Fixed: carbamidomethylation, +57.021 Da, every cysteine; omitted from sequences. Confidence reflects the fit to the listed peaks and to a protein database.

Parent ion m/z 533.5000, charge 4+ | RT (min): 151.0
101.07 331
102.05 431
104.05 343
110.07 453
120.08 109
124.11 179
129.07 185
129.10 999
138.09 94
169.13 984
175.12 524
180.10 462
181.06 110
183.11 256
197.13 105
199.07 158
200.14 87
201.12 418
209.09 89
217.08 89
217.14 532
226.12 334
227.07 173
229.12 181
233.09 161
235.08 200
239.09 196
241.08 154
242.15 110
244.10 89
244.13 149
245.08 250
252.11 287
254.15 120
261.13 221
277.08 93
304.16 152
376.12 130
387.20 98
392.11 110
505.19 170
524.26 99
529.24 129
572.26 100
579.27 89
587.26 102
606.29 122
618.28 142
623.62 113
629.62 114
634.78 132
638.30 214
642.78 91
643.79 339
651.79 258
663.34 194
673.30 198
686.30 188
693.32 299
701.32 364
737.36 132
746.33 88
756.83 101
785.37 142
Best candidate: LM(+15.99)EDLQVEEDKVNHMER
Posterior probability: 99%
Also possible: n/a
Elemental formula: C87H143N25O33S2
Calculated mass: 2129.9722 Da
Error: -0.6 ppm
Protein match: BMA-MYO-3 (Bma-myo-3, A0A1P6BIP7)
Protein's organism: Brugia malayi
Assigned peaks:
101.07 → immonium Q
102.05 → immonium E
104.05 → immonium M
110.07 → immonium H
175.12 → y(1)
197.13 → b(2)-CH4SO
261.13 → b(2)
304.16 → y(2)
392.11 → internal M(+15.99)ED
505.19 → b(4)
529.24 → precursor-NH3⁴⁺
572.26 → y(4)
579.27 → y(9)²⁺
618.28 → b(5)
634.78 → y(10)-H2O²⁺
643.79 → y(10)²⁺
673.30 → y(16)³⁺
686.30 → y(5)
693.32 → y(11)²⁺
746.33 → b(6)
785.37 → y(6)

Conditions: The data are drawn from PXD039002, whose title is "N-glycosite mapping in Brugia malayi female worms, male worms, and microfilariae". The sample was taken from Brugia malayi. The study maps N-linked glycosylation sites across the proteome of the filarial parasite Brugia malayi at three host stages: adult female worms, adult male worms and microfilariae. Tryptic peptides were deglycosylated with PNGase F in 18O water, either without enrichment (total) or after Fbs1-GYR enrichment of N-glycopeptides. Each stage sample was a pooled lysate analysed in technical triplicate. Conditions of this sample: material: whole worms; time: adult male; treatment: PNGase F deglycosylation in 18O water; extract: total tryptic peptides (no enrichment). Digestion enzyme: trypsin. Spectrometer: Q Exactive.